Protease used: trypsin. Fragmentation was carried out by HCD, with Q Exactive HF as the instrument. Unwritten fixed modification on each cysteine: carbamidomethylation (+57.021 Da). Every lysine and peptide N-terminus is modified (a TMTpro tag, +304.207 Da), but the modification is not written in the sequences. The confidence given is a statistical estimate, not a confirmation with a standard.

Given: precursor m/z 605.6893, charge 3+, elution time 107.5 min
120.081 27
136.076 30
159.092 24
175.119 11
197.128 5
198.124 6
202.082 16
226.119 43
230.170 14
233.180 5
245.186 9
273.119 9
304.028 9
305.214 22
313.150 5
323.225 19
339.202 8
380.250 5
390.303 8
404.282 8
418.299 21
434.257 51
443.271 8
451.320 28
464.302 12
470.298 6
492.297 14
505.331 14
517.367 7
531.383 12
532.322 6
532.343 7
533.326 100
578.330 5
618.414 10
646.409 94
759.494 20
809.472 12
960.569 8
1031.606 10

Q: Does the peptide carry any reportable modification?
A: No, there is none to report.

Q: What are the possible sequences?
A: EVILSGGAINSPQLL
Estimated probability: 0.99

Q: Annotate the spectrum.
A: 245.186 = y2 | 470.298 = y4 | 434.257 = b1 | 533.326 = b2 | 646.409 = b3 | 759.494 = b4 | 960.569 = b7 | 1031.606 = b8 | 505.331 = a2 | 618.414 = a3 | 198.124 = int(PQ-CO) | 202.082 = int(NS) | 226.119 = int(PQ) | 273.119 = int(SGGA) | 313.150 = int(SPQ) | 339.202 = int(PQL) | 305.214 = intact tag